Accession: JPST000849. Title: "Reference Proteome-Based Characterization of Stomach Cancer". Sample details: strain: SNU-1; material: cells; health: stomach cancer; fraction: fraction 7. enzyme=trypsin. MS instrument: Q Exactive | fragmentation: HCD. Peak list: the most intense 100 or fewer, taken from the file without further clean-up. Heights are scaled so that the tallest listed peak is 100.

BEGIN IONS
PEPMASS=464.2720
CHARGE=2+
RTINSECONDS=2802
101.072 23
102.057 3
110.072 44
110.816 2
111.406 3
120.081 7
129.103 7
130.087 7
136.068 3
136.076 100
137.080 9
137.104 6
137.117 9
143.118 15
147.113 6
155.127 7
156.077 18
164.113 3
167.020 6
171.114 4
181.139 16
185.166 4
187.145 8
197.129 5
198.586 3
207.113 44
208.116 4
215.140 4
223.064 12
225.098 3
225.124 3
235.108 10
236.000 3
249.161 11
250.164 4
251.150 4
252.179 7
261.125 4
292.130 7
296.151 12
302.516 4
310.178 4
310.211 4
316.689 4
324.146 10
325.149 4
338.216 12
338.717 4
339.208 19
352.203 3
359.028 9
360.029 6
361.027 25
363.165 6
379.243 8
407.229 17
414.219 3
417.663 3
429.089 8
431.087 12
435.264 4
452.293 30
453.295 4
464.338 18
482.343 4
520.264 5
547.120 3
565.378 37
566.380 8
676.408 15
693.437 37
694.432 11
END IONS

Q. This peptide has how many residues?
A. The peptide has 8 residues.

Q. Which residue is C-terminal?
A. Arginine, symbol R.

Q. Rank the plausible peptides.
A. {"AYQLLSAR[+6.0201]": "confident"}

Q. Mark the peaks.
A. 101.072: Q immonium, 136.076: Y immonium, 137.080: Y immonium M+1, 164.113: y1-NH3, 181.139: y1, 207.113: a2, 208.116: a2 M+1, 235.108: b2, 252.179: y2, 292.130: internal YQ, 338.216: y6-H2O^2+, 338.717: y6-H2O^2+ M+1, 339.208: y3, 363.165: b3, 435.264: y4-NH3, 452.293: y4, 453.295: y4 M+1, 565.378: y5, 566.380: y5 M+1, 676.408: y6-NH3, 693.437: y6

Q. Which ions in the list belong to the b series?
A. b2 and b3.